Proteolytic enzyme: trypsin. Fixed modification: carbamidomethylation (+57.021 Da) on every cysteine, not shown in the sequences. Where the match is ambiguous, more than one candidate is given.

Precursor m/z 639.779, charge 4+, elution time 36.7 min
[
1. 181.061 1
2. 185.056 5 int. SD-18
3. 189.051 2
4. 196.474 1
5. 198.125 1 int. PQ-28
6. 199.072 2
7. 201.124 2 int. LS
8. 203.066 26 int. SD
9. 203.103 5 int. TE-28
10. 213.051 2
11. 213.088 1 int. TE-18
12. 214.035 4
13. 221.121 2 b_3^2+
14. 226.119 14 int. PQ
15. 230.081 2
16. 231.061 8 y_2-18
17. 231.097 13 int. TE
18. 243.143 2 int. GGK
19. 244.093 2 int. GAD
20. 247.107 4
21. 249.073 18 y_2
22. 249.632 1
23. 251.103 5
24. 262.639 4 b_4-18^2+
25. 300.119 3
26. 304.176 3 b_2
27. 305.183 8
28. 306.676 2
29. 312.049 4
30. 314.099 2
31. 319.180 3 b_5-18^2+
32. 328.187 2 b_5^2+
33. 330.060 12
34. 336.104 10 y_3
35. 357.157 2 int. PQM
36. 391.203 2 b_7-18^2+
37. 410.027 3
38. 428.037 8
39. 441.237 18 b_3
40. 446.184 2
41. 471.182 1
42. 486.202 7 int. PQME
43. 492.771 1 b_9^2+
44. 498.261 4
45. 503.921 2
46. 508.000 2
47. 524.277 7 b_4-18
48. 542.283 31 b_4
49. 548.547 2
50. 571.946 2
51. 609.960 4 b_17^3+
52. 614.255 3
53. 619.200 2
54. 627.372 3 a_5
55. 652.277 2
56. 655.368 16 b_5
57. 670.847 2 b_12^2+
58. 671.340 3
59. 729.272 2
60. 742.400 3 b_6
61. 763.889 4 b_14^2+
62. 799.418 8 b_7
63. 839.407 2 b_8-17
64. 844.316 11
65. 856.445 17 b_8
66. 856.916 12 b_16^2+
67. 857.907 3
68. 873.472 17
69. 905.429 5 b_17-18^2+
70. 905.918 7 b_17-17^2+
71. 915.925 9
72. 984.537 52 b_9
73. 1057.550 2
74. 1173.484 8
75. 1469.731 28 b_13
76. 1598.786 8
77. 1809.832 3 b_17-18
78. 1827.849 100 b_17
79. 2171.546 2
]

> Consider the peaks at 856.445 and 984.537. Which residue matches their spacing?
A gap of 128.092 fits lysine (K), residue mass 128.095.

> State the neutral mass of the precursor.
Subtract 1.00728 from the m/z and multiply the result by 4: 2555.087 Da.

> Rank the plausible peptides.
RFHTLSGGKPQMEGADDYTESDD
Confidence: 0.99

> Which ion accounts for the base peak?
That's b_17 at m/z 1827.849, in other words the first 17 residues (RFHTLSGGKPQMEGADD), charge 1+.

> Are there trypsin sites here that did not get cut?
The count is 1, after R1.